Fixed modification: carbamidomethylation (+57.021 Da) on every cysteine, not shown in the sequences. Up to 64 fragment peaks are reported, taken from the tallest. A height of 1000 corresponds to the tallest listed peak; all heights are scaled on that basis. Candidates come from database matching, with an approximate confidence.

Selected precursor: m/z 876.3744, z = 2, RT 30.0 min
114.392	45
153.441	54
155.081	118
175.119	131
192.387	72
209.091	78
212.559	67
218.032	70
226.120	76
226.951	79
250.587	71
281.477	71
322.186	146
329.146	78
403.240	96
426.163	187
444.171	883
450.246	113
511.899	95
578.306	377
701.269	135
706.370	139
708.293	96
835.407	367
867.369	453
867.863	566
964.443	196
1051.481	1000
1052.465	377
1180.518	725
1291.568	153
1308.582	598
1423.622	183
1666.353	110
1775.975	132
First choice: PGSSDQESEEQQQFR - high
Modified residues: none
Molecular formula: C70H106N22O31
Theoretical neutral mass: 1750.7394 Da
Error: -3.0 ppm
Protein match: Calpain-3 (CAPN3, P20807)
Residues: 641-655
Taxon: Homo sapiens
Residues whose order the peaks leave open: P1-G2
Annotated peaks: 155.081 [b2+], 175.119 [y1+], 322.186 [y2+], 329.146 [b4+], 426.163 [b5-H2O+], 444.171 [b5+], 450.246 [y3+], 578.306 [y4+], 701.269 [b7+], 706.370 [y5+], 835.407 [y6+], 867.369 [precursor-H2O++], 867.863 [precursor-NH3++], 964.443 [y7+], 1051.481 [y8+], 1180.518 [y9+], 1291.568 [y10-NH3+], 1308.582 [y10+], 1423.622 [y11+]

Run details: The biological material was derived from Homo sapiens. The data were collected using HCD fragmentation.